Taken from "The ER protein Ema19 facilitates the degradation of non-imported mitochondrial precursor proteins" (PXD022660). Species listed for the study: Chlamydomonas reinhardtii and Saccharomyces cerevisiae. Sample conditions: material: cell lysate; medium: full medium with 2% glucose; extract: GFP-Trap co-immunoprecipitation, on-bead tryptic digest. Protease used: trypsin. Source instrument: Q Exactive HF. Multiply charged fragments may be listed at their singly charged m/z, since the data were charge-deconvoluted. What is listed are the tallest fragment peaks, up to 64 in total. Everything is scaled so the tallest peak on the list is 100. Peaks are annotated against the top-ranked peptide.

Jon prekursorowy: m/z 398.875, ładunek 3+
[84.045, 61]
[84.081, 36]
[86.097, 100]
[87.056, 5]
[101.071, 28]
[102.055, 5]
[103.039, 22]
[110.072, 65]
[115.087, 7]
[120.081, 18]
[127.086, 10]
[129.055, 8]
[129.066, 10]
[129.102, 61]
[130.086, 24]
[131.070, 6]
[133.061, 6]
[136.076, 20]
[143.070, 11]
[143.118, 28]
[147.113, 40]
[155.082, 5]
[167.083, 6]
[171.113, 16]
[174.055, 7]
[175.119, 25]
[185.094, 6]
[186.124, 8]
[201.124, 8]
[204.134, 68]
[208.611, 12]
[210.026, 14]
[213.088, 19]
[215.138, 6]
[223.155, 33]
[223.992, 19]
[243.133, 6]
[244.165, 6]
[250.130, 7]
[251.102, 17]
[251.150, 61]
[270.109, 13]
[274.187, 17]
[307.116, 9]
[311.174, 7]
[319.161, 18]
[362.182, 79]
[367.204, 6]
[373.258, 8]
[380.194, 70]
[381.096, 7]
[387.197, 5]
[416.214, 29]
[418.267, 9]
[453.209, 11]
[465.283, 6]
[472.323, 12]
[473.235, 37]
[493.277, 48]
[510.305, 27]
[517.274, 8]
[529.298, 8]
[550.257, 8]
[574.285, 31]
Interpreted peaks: y(1) +K (147.11), y(2) +G (204.13), y(3) +D (319.16), y(4) +P (416.21), y(4)^2 (208.61), y(5) +G (473.24), y(6) +T (574.29), b(2) +HI (251.15), b(3) +E (380.19), b(4) +L (493.28), b(5)^2 +Q (311.17), y(1)-H2O (129.10), y(1)-NH3 (130.09), y(2)-H2O (186.12), b(3)-H2O (362.18), a(2) (223.16), a(4) (465.28), internal GP-CO (127.09), internal GP (155.08), internal PD-CO (185.09), internal PD (213.09), internal IE-CO (215.14), internal IE (243.13), internal GPD (270.11), immonium E-H2O (84.05), immonium K-NH3 (84.08), immonium L/I (86.10), immonium Q (101.07), immonium E (102.06), immonium H (110.07)
Possible peptides:
#1 HIELQTGPDGK | 99%
Mods: none; Molecular formula: C51H83N15O18; Calculated mass: 1193.6041 Da; Matched intensity: 71%; Backbone bonds with an ion: 9 of 10; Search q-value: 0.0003; Species: Saccharomyces cerevisiae; Residues the ladder does not order: H1-I2